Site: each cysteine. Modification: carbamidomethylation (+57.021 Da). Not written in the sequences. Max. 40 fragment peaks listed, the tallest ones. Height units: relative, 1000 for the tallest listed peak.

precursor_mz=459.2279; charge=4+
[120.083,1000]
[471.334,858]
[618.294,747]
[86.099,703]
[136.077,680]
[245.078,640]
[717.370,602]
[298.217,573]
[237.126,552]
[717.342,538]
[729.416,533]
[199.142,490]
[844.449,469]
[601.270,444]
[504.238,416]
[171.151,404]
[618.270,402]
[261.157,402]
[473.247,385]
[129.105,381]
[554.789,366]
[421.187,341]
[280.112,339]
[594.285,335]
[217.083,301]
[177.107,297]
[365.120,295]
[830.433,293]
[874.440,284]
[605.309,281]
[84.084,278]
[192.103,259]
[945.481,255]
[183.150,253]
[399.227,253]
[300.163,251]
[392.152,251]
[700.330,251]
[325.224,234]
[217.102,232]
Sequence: GFCFITYTDEEPVKK
P(correct): 90%
Runners-up: n/a
Formula: C84H124N18O26S | Precursor error: +9.3 ppm | Matched intensity: 38% | Bonds covered: 6 of 14 | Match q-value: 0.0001 | Protein: Heterogeneous nuclear ribonucleoprotein D-like (HNRNPDL, O14979) | Species: Homo sapiens | Measured neutral mass: 1832.882 Da | Order not fixed by the main ion series: G1-I5, P12-K15
Fragment ions: 471.33 y4 | 729.42 y6 | 844.45 y7 | 945.48 y8 | 473.25 y8++ | 554.79 y9++ | 605.31 y10++ | 129.11 y1-H2O | 177.11 a2 | 325.22 int PVK | 86.10 L/I immonium | 120.08 F immonium | 136.08 Y immonium

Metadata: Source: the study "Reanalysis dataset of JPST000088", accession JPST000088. Sample origin: Homo sapiens. For digestion, trypsin was used. These spectra were measured on TripleTOF 5600.